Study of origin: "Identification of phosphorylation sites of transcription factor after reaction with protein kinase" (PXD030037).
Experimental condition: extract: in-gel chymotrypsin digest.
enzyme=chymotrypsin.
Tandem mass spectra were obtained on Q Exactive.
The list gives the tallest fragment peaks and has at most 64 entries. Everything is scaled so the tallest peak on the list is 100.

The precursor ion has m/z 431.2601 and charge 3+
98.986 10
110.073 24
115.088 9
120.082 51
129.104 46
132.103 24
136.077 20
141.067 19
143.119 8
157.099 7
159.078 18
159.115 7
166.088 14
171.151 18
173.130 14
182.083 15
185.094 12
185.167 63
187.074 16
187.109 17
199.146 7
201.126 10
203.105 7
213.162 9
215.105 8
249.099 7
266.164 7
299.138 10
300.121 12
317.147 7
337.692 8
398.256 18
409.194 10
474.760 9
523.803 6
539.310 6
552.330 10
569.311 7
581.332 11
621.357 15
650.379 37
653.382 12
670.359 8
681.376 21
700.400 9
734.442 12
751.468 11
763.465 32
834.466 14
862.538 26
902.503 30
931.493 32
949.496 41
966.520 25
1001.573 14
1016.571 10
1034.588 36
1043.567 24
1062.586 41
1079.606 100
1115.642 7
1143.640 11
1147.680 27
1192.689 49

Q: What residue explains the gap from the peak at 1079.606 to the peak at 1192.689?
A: A difference of 113.083 is observed; it matches leucine or isoleucine (L/I), residue mass 113.084.

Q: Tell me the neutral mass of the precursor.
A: (m/z − 1.00728) × 3 = 1290.758 Da.

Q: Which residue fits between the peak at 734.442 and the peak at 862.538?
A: The residue mass of lysine (K) is 128.095, which matches the gap of 128.096.

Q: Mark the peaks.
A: y(1) +L 132.103 | y(9) 1079.606 | y(10) +L 1192.689 | b(2) +VL 213.162 | b(5) +HRD 621.357 | b(6) +L 734.442 | b(7) +K 862.538 | y(9)-17 1062.586 | b(10)-17 1143.640 | a(2) 185.167 | internal-PSN 299.138 | Imm-H 110.073

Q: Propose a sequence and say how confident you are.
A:
  VLHRDLKPSNL (0.95)

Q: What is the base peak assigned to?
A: That's y(9) at m/z 1079.606, in other words the last 9 residues (HRDLKPSNL), charge 1+.